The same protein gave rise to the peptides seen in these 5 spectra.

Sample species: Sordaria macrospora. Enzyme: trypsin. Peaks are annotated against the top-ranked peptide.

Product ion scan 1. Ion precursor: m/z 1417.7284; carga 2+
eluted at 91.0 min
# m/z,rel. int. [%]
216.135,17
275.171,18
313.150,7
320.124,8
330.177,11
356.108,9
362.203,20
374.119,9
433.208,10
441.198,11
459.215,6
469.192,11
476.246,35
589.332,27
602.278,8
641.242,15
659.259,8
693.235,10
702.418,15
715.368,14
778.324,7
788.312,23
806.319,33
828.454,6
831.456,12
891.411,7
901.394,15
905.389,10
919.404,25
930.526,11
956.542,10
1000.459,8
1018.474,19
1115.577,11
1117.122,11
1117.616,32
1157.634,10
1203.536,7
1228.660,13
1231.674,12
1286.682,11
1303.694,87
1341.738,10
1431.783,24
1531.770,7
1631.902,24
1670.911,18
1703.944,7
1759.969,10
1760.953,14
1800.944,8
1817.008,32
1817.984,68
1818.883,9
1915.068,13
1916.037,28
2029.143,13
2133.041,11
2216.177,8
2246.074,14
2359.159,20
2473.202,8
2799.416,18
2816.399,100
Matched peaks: y(11) at 1303.694; y(4) at 476.246; b(7) at 806.319; y(17) at 1817.008; y(18) at 1916.037; y(5) at 589.332; b(8) at 919.404; y(14) at 1631.902; y(12) at 1431.783; b(7)-18 at 788.312; y(3) at 362.203; b(9) at 1018.474; y(2) at 275.171; int. SK at 216.135; b(8)-18 at 901.394; y(6) at 702.418; b(6)-18 at 641.242; int. PEFVEI at 715.368; y(19) at 2029.143; y(7) at 831.456; y(21)^2 at 1117.122; y(11)-17 at 1286.682; int. NSK at 330.177; y(8) at 930.526; b(20) at 2133.041; b(4)-18 at 469.192; y(16) at 1759.969; int. IDGF at 433.208; b(3)-18 at 356.108; b(3) at 374.119; b(6) at 659.259; int. DGF at 320.124; y(21)-17 at 2216.177; b(9)-18 at 1000.459; int. PEFVE at 602.278; a(7) at 778.324; a(8) at 891.411; b(12) at 1203.536; b(15) at 1531.770; y(4)-17 at 459.215
Proposed sequence: EEDIDGFLVGGASLKPEFVEIINSKQ (prob. 0.99)

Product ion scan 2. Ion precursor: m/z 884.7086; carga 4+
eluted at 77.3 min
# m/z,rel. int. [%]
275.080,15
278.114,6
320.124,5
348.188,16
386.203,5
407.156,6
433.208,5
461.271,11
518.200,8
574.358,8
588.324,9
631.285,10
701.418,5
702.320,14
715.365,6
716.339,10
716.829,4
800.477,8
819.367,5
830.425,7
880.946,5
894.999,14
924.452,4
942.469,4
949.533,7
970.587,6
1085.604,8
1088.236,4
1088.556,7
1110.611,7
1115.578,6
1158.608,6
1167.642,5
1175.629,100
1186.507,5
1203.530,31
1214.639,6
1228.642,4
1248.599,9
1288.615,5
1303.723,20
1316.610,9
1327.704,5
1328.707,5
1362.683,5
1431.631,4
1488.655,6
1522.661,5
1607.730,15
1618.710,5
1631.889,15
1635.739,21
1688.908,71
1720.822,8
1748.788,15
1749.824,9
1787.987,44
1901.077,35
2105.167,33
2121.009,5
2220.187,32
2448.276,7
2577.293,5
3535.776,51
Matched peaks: y(10) at 1175.629; y(16) at 1688.908; p at 3535.776; y(17) at 1787.987; y(18) at 1901.077; y(20) at 2105.167; y(21) at 2220.187; b(10) at 1203.530; b(14) at 1635.739; y(11) at 1303.723; y(3) at 348.188; y(15) at 1631.889; a(14) at 1607.730; b(2) at 275.080; b(15) at 1748.788; b(6) at 702.320; y(4) at 461.271; b(5) at 631.285; y(10)^2 at 588.324; b(11) at 1316.610; b(4) at 518.200; y(5) at 574.358; a(15) at 1720.822; y(23) at 2448.276; y(8) at 949.533; y(21)^2 at 1110.611; b(7) at 830.425; int. PEFVEI at 715.365; y(10)-17 at 1158.608; b(13) at 1488.655; y(24) at 2577.293; a(11) at 1288.615; int. DGF at 320.124; b(10)-17 at 1186.507; int. IDGF at 433.208; b(14)-17 at 1618.710; b(16)^2 at 924.452; b(12) at 1431.631
Proposed sequence: NC[Carbamidomethyl]KDLAKEEDIDGFLVGGASLKPEFVEIINSK (prob. 0.99)

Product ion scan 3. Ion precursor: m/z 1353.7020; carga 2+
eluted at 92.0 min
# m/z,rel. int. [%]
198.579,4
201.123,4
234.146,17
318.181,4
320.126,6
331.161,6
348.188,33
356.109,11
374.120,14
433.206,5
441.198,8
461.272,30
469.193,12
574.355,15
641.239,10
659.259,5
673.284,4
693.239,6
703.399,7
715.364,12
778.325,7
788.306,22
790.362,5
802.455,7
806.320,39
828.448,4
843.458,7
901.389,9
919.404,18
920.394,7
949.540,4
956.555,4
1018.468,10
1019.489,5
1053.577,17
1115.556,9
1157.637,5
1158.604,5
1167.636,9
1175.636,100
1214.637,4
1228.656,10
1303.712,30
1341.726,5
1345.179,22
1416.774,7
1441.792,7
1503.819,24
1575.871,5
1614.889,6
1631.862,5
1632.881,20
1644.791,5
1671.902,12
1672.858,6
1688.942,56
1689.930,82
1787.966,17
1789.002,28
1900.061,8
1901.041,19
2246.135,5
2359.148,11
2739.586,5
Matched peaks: y(10) at 1175.636; y(16) at 1688.942; b(7) at 806.320; y(3) at 348.188; y(11) at 1303.712; y(4) at 461.272; y(13) at 1503.819; b(7)-18 at 788.306; p-17^2 at 1345.179; y(18) at 1901.041; b(8) at 919.404; y(2) at 234.146; y(17) at 1787.966; y(5) at 574.355; b(3) at 374.120; int. PEFVEI at 715.364; b(4)-18 at 469.193; y(16)-17 at 1671.902; b(3)-18 at 356.109; b(6)-18 at 641.239; b(9) at 1018.468; b(8)-18 at 901.389; y(7) at 802.455; y(6) at 703.399; a(7) at 778.325; y(15)-17 at 1614.889; y(3)-17 at 331.161; int. DGF at 320.126; b(21) at 2246.135; y(10)-17 at 1158.604; b(6) at 659.259; int. IDGF at 433.206; y(10)-18 at 1157.637; int. SL at 201.123; int. GFL at 318.181; y(8) at 949.540
Proposed sequence: EEDIDGFLVGGASLKPEFVEIINSK (prob. 0.99)

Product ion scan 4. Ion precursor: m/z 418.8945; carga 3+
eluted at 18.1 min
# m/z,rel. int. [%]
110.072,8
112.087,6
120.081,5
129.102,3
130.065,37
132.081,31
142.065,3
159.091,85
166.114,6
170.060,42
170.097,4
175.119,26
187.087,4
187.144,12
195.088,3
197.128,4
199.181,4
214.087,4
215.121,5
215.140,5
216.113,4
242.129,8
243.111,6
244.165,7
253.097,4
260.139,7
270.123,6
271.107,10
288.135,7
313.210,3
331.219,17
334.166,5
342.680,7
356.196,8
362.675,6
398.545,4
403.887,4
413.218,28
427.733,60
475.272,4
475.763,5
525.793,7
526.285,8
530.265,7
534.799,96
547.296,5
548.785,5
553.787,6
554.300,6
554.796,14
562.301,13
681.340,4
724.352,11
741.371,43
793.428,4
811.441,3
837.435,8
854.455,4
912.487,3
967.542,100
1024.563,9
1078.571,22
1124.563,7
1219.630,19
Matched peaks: y(8) at 967.542; y(9)^2 at 534.799; imm W at 159.091; y(7)^2 at 427.733; y(6) at 741.371; p-17^3 at 413.218; y(1) at 175.119; y(2) at 331.219; int. TI-28 at 187.144; y(6)-17 at 724.352; y(9)-17^2 at 526.285; imm H at 110.072; y(7)-17 at 837.435; y(9)-18^2 at 525.793; y(4)-17 at 530.265; a(2) at 260.139; y(5)^2 at 342.680; b(2) at 288.135; imm R-17 at 112.087; b(2)-18 at 270.123; y(6)-17^2 at 362.675; y(2)^2 at 166.114; y(8)-17^2 at 475.763; y(4) at 547.296; int. TI at 215.140; y(5)-17^2 at 334.166; y(7) at 854.455; y(8)-18^2 at 475.272; int. TI-18 at 197.128; y(2)-18 at 313.210; int. GH at 195.088
Proposed sequence: WTILGHSERR (prob. 0.99)

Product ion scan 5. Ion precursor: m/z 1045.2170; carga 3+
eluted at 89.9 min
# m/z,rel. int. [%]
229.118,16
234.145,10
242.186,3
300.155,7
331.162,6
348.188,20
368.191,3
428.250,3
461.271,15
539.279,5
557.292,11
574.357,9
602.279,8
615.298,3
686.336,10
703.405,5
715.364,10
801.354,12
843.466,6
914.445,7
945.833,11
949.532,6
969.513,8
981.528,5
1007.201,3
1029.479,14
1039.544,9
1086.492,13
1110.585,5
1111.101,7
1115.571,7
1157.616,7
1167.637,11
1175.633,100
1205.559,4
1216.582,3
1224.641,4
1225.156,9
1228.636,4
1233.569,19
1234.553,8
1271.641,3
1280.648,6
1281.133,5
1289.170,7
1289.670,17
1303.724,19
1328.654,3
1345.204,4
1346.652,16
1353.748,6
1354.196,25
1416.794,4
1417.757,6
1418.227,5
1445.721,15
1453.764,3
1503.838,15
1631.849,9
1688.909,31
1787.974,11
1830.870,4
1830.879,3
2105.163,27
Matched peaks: y(10) at 1175.633; y(16) at 1688.909; y(20) at 2105.163; y(3) at 348.188; b(11) at 1233.569; y(11) at 1303.724; y(24)^2 isotope at 1289.670; b(12) at 1346.652; b(2) at 229.118; b(13) at 1445.721; y(4) at 461.271; y(13) at 1503.838; b(9) at 1029.479; b(10) at 1086.492; b(7) at 801.354; y(17) at 1787.974; b(5) at 557.292; y(2) at 234.145; int. PEFVEI at 715.364; b(6) at 686.336; y(5) at 574.357; p-17^3 at 1039.544; int. PEFVE at 602.279; b(3) at 300.155; y(10)-18 at 1157.616; b(8) at 914.445; y(24)^2 at 1289.170; y(3)-17 at 331.162; b(24)^2 at 1280.648; y(26)^2 at 1417.757; y(8) at 949.532; y(21)^2 at 1110.585; b(5)-18 at 539.279; y(6) at 703.405; a(11) at 1205.559; y(23)^2 at 1224.641; y(25)-17^2 at 1345.204; y(12) at 1416.794; b(24)-18^2 at 1271.641; b(12)-18 at 1328.654; b(4) at 428.250; b(18) at 1830.879; int. LK at 242.186
Proposed sequence: DLAKEEDIDGFLVGGASLKPEFVEIINSK (prob. 0.99)

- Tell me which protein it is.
  Triosephosphate isomerase (SMACR_02004, A0A8S8ZJU5).

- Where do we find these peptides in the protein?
  WTILGHSERR (90-99), NCKDLAKEEDIDGFLVGGASLKPEFVEIINSK (218-249), DLAKEEDIDGFLVGGASLKPEFVEIINSK (221-249), EEDIDGFLVGGASLKPEFVEIINSK (225-249), EEDIDGFLVGGASLKPEFVEIINSKQ (225-250).

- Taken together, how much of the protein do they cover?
  They cover 43 of 250 residues (17%).